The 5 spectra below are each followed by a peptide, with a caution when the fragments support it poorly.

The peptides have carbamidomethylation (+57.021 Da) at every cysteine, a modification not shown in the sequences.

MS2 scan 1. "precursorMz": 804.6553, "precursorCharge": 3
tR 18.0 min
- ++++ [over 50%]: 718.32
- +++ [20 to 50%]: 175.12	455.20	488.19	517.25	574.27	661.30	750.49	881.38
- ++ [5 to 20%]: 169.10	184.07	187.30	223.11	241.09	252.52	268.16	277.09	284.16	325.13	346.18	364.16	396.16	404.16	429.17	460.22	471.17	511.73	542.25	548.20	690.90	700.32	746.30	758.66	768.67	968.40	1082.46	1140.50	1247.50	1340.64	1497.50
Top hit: unassigned

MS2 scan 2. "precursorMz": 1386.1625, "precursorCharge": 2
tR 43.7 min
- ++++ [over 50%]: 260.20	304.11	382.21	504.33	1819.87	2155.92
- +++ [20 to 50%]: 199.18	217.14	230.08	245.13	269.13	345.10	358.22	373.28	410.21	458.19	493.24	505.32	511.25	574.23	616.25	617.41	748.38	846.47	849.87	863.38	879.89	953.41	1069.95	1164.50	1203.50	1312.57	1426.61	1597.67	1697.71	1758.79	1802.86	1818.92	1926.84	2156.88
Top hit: no confident match

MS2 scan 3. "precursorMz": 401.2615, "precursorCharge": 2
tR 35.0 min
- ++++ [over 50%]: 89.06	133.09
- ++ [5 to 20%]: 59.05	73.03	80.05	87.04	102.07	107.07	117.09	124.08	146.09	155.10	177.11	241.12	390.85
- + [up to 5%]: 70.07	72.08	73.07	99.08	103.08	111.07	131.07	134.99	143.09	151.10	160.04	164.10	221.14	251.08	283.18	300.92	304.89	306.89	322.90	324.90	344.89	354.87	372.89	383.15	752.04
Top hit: no confident match

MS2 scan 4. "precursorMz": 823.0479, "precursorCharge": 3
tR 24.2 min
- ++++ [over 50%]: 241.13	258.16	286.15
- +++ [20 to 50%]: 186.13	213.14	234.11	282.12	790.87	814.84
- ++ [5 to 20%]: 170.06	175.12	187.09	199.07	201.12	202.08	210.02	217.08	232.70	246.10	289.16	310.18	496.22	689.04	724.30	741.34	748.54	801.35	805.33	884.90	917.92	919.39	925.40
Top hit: not identified

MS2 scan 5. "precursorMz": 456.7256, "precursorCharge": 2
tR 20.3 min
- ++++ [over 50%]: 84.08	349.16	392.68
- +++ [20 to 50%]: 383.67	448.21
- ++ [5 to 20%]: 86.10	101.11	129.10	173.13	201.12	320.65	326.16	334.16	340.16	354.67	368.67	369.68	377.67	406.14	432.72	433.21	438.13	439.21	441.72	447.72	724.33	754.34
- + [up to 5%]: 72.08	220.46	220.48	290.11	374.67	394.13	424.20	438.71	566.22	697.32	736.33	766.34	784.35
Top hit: unidentified

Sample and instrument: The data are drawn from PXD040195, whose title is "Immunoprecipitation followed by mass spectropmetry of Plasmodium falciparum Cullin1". organism=Plasmodium falciparum 3D7. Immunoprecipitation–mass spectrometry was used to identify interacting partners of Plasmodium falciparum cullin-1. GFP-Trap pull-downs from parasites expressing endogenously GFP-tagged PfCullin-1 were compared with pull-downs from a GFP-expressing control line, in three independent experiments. Sample conditions: material: parasite lysate (asexual erythrocytic stages); genotype: GFP-expressing control; treatment: GFP-Trap immunoprecipitation; time: asynchronous culture; medium: RPMI 1640-albumax with human erythrocytes; extract: GFP-Trap eluate, in-gel tryptic digest. Enzymatic digestion was performed using trypsin. Instrument: Q Exactive HF, HCD.